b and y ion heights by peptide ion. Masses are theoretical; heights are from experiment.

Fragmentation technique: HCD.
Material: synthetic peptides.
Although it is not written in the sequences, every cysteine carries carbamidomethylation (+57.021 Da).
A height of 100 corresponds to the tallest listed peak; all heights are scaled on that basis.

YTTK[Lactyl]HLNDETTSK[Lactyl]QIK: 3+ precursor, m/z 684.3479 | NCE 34
147.113 33 y1
260.197 19 y2
265.118 37 b2
338.205 8 y5++
352.174 3 b5++
388.255 25 y3
388.729 6 y6++
439.253 2 y7++
465.738 5 b7++
523.251 13 b8++
566.282 2 b4
587.772 5 b9++
588.372 36 y4
618.309 7 y10++
638.296 3 b10++
674.851 11 y11++
675.404 75 y5
703.341 17 b5
743.381 41 y12++
776.451 100 y6
816.425 16 b6
843.439 16 y13++
877.499 91 y7
893.963 36 y14++
930.468 10 b7
944.487 35 y15++
1006.542 30 y8
1045.495 25 b8
1121.568 30 y9
1174.537 18 b9
1235.611 48 y10
1275.585 6 b10
1348.695 27 y11
1463.665 4 b12
1485.754 15 y12

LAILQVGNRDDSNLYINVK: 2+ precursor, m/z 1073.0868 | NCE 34
147.113 55 y1
185.128 48 b2
246.181 43 y2
298.213 79 b3
360.224 100 y3
411.297 19 b4
473.308 52 y4
539.355 11 b5
636.372 26 y5
641.841 13 b12++
698.863 66 b13++
755.405 49 b14++
867.942 14 y15++
950.531 14 y8
1065.557 14 y9
1080.616 23 b10
1195.643 59 b11
1282.675 23 b12
1396.718 62 b13
1507.750 25 y13
1509.802 56 b14
1606.818 18 y14
1672.865 65 b15
1785.949 14 b16

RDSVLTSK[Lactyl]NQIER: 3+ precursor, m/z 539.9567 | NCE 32
175.119 100 y1
272.135 1 b2
304.162 37 y2
336.687 3 b6++
359.167 11 b3
417.246 20 y3
430.235 9 y6++
458.236 44 b4
473.751 4 y7++
524.275 4 y8++
537.283 9 b9++
571.320 40 b5
630.351 4 y10++
659.347 68 y5
672.367 88 b6
759.400 9 b7
859.463 24 y6
946.495 15 y7
959.516 19 b8
1047.543 11 y8
1160.627 1 y9

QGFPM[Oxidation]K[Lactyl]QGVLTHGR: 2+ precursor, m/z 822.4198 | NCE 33
175.119 100 y1
186.087 32 b2
232.140 38 y2
333.156 38 b3
369.199 37 y3
453.213 4 b7++
470.247 48 y4
534.301 11 y9++
577.244 6 b5
583.331 49 y5
656.346 99 y11++
682.399 16 y6
729.880 8 y12++
739.421 88 y7
867.480 69 y8
1067.596 52 y9
1214.631 13 y10
1311.684 44 y11

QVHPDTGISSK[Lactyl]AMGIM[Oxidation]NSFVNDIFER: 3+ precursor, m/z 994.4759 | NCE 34
175.119 38 y1
228.134 3 b2
304.162 16 y2
365.193 38 b3
451.230 48 y3
564.314 64 y4
577.273 5 b5
611.807 8 b11++
647.325 16 b12++
679.341 21 y5
735.342 5 b7
793.384 70 y6
848.426 29 b8
892.452 61 y7
935.458 18 b9
1022.490 32 b10
1039.521 100 y8
1126.553 57 y9
1222.606 18 b11
1240.596 73 y10
1293.643 23 b12
1387.631 26 y11
1424.684 13 b13
1481.705 11 b14
1500.715 6 y12
1557.737 16 y13
1594.789 6 b15
1688.777 5 y14